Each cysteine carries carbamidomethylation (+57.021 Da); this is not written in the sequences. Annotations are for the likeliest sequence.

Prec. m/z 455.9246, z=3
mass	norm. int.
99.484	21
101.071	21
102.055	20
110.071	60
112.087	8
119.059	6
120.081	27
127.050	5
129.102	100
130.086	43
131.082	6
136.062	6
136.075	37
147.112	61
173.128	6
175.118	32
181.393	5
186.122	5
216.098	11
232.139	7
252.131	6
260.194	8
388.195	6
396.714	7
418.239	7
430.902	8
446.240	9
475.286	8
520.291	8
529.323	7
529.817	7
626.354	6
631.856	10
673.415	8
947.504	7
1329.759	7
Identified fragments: 147.11 [y1], 260.19 [y2], 475.29 [y4], 673.42 [y6], 529.32 [y9++], 626.35 [y11++], 396.71 [b7++], 446.24 [b8++], 129.10 [y1-H2O], 130.09 [y1-NH3], 388.20 [b7-NH3++], 102.06 [imm(E)], 110.07 [imm(H)], 112.09 [imm(R-NH3)]
Call: NGHRVEVVTNLK
P(correct): 0.99
Formula: C58H100N20O18; Calculated mass: 1364.7524 Da; Matched intensity: 58%; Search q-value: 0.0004; From protein: Sigma 54 modulation/S30EA ribosomal protein C-terminal domain-containing protein (PHATRDRAFT_16962, B7GE66); Taxon: Phaeodactylum tricornutum; Observed mass: 1364.752 Da; Order not fixed by the main ion series: G2-H3, R4-E6, T9-N10

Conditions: Origin (species): Phaeodactylum tricornutum. Peptides were generated by digestion with trypsin. The experiment used Q Exactive Plus as its mass spectrometer.